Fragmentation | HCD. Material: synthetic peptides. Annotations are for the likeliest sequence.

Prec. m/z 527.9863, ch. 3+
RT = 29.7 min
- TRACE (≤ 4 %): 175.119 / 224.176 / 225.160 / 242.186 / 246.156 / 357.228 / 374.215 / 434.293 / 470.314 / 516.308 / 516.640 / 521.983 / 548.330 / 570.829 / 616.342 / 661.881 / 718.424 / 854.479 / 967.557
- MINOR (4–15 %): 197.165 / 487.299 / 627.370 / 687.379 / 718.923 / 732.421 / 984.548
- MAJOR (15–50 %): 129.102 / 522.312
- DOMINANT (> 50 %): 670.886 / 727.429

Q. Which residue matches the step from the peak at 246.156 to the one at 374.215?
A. The interval measures 128.059 and matches glutamine (Q), residue mass 128.059.

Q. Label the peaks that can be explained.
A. {"175.119": "y1", "224.176": "b2-H2O", "225.160": "b2-NH3", "242.186": "b2", "246.156": "y2", "357.228": "internal SLR", "374.215": "y3", "487.299": "y4", "521.983": "precursor-H2O³⁺", "522.312": "precursor-NH3³⁺", "548.330": "b10²⁺", "570.829": "y10²⁺", "616.342": "y5", "627.370": "y11²⁺", "661.881": "y12-H2O²⁺", "670.886": "y12²⁺", "687.379": "y6", "718.424": "y13-H2O²⁺", "718.923": "y13-H2O²⁺+i", "727.429": "y13²⁺", "984.548": "y9"}

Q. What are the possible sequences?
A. KLSLRPTVAELQAR (very high)

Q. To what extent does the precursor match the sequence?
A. Error in ppm: +0.5 (calculated m/z 527.9860).